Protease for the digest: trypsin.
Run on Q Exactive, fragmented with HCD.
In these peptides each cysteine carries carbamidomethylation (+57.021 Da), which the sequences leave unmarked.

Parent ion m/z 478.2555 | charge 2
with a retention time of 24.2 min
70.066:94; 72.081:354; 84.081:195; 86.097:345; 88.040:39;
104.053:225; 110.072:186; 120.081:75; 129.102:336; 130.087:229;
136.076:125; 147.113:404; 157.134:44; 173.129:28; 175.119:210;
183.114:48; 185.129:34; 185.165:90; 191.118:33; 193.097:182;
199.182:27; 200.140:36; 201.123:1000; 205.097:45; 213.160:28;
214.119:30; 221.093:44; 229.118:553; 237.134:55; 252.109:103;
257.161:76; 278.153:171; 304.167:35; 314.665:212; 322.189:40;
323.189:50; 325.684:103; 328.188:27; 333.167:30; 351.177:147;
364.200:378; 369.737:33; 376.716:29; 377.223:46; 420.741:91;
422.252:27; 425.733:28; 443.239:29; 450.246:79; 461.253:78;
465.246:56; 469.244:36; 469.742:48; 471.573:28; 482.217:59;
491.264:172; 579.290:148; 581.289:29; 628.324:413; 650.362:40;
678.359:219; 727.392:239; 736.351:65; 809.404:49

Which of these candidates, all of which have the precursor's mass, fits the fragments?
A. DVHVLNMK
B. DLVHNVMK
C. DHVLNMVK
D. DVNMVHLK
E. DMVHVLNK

Best fit: B
Per candidate, the matched b and y ions number 5 for A, 15 for B, 7 for C, 3 for D and 3 for E.

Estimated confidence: confident, 99%
Assignments: 147.113 = y(1), 278.153 = y(2), 377.223 = y(3), 491.264 = y(4), 628.324 = y(5), 314.665 = y(5)^2, 727.392 = y(6), 364.200 = y(6)^2, 420.741 = y(7)^2, 229.118 = b(2), 328.188 = b(3), 465.246 = b(4), 579.290 = b(5), 678.359 = b(6), 809.404 = b(7), 129.102 = y(1)-18, 130.087 = y(1)-17, 88.040 = a(1), 201.123 = a(2), 650.362 = a(6), 469.742 = p-17^2, 185.165 = internal-LV-28, 213.160 = internal-LV, 214.119 = internal-NV, 237.134 = internal-VH, 252.109 = internal-HN, 351.177 = internal-VHN, 450.246 = internal-VHNV, 482.217 = internal-HNVM, 72.081 = V immonium, 84.081 = K-17 immonium, 86.097 = L/I immonium, 104.053 = M immonium, 110.072 = H immonium